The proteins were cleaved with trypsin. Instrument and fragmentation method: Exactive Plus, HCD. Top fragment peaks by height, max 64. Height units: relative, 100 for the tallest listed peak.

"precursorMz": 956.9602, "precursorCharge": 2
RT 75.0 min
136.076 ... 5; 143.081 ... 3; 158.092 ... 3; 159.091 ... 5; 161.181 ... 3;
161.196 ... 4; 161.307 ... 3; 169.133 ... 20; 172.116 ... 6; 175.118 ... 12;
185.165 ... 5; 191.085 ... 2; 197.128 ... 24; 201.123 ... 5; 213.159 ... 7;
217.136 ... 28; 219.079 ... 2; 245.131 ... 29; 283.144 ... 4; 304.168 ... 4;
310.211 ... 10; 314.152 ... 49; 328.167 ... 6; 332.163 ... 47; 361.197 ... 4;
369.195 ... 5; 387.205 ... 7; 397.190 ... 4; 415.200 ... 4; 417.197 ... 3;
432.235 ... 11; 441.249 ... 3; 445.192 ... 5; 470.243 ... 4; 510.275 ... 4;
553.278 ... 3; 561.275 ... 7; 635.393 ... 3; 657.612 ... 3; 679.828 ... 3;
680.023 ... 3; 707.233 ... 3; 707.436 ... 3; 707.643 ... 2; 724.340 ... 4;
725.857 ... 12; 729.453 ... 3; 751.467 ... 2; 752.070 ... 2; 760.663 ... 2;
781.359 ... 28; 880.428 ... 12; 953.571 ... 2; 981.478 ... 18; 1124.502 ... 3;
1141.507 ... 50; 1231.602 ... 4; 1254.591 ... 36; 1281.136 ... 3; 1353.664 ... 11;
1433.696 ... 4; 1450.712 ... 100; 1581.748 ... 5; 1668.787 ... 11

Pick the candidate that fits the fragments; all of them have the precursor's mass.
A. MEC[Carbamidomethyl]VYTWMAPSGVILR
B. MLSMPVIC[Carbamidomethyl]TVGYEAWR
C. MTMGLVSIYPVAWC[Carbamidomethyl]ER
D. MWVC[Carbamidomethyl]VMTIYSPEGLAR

B, MLSMPVIC[Carbamidomethyl]TVGYEAWR.

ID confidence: high
Ions assigned: 1450.712: y12, 1141.507: y9, 314.152: b3-H2O, 332.163: b3, 1254.591: y10, 245.131: b2, 217.136: a2, 781.359: y6, 197.128: int. PV, 169.133: int. PV-CO, 981.478: y8, 175.118: y1, 880.428: y7, 725.857: y12^2, 432.235: y3, 1668.787: y14, 1353.664: y11, 310.211: int. PVI, 561.275: y4, 213.159: int. VI, 328.167: int. MPV, 136.076: Imm-Y, 185.165: int. VI-CO, 201.123: int. LS, 159.091: Imm-W, 445.192: b4-H2O, 1581.748: y13, 470.243: int. PVIC[Carbamidomethyl], 361.197: y2, 1433.696: y12-NH3, 415.200: int. SMPV, 724.340: y5, 304.168: a3, 441.249: int. MPVI, 158.092: y1-NH3, 219.079: int. SM, 191.085: int. SM-CO